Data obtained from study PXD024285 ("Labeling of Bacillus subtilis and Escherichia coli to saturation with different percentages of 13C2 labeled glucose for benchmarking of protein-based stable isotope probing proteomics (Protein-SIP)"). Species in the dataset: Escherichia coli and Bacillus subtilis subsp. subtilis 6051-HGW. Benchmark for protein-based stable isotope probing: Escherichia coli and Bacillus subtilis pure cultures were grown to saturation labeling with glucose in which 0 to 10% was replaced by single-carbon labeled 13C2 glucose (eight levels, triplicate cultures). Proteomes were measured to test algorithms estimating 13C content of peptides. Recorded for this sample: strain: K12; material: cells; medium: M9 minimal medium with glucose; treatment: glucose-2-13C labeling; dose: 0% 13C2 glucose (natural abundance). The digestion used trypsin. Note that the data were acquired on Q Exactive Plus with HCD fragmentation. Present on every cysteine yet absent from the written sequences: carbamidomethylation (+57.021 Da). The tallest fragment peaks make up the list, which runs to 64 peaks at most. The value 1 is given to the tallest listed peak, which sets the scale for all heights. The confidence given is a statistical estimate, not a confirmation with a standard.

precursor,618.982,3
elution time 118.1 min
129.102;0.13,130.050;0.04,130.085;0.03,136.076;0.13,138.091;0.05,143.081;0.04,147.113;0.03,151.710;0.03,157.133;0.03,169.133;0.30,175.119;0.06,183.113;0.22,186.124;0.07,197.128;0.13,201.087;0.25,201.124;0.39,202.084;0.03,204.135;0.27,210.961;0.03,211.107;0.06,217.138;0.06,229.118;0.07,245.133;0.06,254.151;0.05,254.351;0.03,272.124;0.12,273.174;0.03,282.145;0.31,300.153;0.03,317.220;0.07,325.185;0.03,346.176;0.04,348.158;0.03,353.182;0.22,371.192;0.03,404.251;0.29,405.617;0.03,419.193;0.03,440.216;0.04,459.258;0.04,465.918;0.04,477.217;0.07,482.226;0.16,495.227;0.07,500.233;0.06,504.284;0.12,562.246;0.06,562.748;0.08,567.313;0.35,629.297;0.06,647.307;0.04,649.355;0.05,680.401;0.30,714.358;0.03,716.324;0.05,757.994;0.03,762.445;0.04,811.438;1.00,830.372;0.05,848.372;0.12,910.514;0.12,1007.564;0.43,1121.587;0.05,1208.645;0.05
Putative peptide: EVAAEFSNPVMLYSIGK
Assignment confidence: 0.99
PTMs: none
Protein match: Sulfate adenylyltransferase subunit 2 (cysD, Q8X7X4)
Observed mass: 1853.924 Da
Order taken from the database: E1-V2
Assigned peaks:
y1-H2O	129.102
y1-NH3	130.085
Imm-Y	136.076
AA internal	143.081
y1	147.113
PV-CO internal	169.133
y2-H2O	186.124
PV internal	197.128
AE internal	201.087
a2	201.124
SN internal	202.084
y2	204.135
b2-H2O	211.107
ML-CO internal	217.138
b2	229.118
ML internal	245.133
AAE internal	272.124
b3-H2O	282.145
b3	300.153
y3	317.220
AEF internal	348.158
b4-H2O	353.182
b4	371.192
y4	404.251
AAEF internal	419.193
b5-H2O	482.226
MLYS internal	495.227
b5	500.233
y9++	504.284
y5	567.313
b6-H2O	629.297
b6	647.307
y6	680.401
b7-H2O	716.324
y7	811.438
b8-H2O	830.372
b8	848.372
y8	910.514
y9	1007.564
y10	1121.587
y11	1208.645